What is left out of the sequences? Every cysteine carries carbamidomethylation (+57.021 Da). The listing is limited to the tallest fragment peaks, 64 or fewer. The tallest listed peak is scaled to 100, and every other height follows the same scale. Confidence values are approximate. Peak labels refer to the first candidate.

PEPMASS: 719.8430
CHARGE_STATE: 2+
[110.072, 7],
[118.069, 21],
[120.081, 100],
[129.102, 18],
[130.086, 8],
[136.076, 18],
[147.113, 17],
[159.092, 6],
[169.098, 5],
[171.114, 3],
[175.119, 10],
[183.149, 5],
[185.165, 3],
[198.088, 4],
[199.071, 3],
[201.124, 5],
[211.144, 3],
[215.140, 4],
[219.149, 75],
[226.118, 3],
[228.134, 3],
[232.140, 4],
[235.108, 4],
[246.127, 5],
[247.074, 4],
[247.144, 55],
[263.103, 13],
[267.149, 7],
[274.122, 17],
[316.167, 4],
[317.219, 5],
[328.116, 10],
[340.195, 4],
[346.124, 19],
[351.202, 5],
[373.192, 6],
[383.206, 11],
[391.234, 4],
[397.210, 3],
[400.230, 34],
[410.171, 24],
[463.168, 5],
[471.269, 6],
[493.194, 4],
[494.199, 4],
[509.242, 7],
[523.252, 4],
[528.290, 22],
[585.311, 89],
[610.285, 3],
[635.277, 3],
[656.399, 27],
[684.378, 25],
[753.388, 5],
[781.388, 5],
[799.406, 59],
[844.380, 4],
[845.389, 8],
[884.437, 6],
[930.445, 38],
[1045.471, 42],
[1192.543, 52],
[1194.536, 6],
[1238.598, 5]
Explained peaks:
* 175.119 = y1
* 232.140 = y2
* 400.230 = y4
* 471.269 = y5
* 528.290 = y6
* 585.311 = y7
* 684.378 = y8
* 799.406 = y9
* 930.445 = y10
* 1045.471 = y11
* 1192.543 = y12
* 247.144 = b2
* 509.242 = b4
* 383.206 = y4-NH3
* 781.388 = y9-H2O
* 219.149 = a2
* 169.098 = int(AP)
* 226.118 = int(GAP)
* 235.108 = int(FD-CO)
* 247.074 = int(DM)
* 263.103 = int(FD)
* 410.171 = int(FFD)
* 120.081 = F immonium
Rank 1: VFFDMS[+27.9949]VGGAPAGR
Match probability: 0.90
Other possibilities: none close
Molecular formula: C64H95N17O19S; Explained intensity: 69%; Cleavages seen: 11 of 13; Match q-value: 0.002; From protein: Peptidyl-prolyl cis-trans isomerase (LOC100844579, I1HWJ6); Location: 6-19; Species: Brachypodium distachyon; Neutral mass: 1437.671 Da

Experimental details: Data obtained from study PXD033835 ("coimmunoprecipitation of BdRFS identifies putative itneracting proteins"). The specimen is from Brachypodium distachyon. Recorded for this sample: material: leaf; health: healthy; extract: co-immunoprecipitation eluate, in-gel trypsin digest. Cleavage enzyme: trypsin. What were the spectra measured on? Q Exactive HF. Peaks come from MaxQuant's processed lists, in which most multiply charged fragments are given as 1+.